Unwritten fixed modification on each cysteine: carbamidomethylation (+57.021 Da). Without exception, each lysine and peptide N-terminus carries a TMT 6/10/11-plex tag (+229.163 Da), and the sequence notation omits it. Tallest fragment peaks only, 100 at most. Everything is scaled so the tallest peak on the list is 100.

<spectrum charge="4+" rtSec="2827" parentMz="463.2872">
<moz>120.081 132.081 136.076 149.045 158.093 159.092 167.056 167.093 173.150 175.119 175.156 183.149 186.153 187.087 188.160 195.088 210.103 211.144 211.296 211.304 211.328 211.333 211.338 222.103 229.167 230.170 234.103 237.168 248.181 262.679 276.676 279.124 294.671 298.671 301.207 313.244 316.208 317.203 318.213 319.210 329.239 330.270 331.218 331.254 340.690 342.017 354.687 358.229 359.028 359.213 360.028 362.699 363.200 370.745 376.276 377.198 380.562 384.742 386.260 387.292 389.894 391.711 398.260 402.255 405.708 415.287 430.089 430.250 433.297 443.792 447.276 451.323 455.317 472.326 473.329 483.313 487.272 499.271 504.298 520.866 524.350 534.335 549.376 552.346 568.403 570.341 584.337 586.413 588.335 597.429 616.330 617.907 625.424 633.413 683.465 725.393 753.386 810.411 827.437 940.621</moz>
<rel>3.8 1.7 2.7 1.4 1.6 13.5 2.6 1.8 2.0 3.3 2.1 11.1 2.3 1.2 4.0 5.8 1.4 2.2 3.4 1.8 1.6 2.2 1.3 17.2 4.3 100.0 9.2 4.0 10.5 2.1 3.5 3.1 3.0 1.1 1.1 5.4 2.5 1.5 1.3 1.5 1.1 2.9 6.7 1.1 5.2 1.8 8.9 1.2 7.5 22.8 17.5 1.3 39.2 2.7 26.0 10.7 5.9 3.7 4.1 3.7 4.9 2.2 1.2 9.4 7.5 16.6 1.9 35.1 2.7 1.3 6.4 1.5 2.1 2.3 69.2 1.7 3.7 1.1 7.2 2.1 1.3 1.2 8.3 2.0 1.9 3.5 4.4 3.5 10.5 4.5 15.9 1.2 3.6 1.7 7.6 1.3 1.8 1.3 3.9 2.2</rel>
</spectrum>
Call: EAWHGKPLPK (prob. 99%)
Mods: only the fixed ones
Formula: C79[13C]12H143N18[15N]3O19
Calculated mass: 1849.1183 Da
Precursor mass error: +0.8 ppm
Cleavages seen: 9 of 9
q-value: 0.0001
Protein: Transketolase (Tkt, P40142)
Stretches of unproven order: none
Assignments: [(376.276, "y1"), (473.329, "y2"), (237.168, "y2 2+"), (586.413, "y3"), (683.465, "y4"), (520.866, "y5 2+"), (549.376, "y6 2+"), (617.907, "y7 2+"), (359.213, "b1"), (430.250, "b2"), (616.330, "b3"), (753.386, "b4"), (377.198, "b4 2+"), (810.411, "b5"), (405.708, "b5 2+"), (584.337, "b6 2+"), (389.894, "b6 3+"), (455.317, "y2-H2O"), (568.403, "y3-H2O"), (331.218, "a1"), (402.255, "a2"), (588.335, "a3"), (725.393, "a4"), (552.346, "int(HGK)"), (625.424, "int(GKPL)"), (159.092, "W immonium"), (230.170, "tag ion")]

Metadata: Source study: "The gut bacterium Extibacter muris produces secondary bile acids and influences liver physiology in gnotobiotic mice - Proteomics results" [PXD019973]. Biological source: Mus musculus. The sample: material: liver. Peptides were produced with trypsin as the protease. Acquired on Q Exactive HF.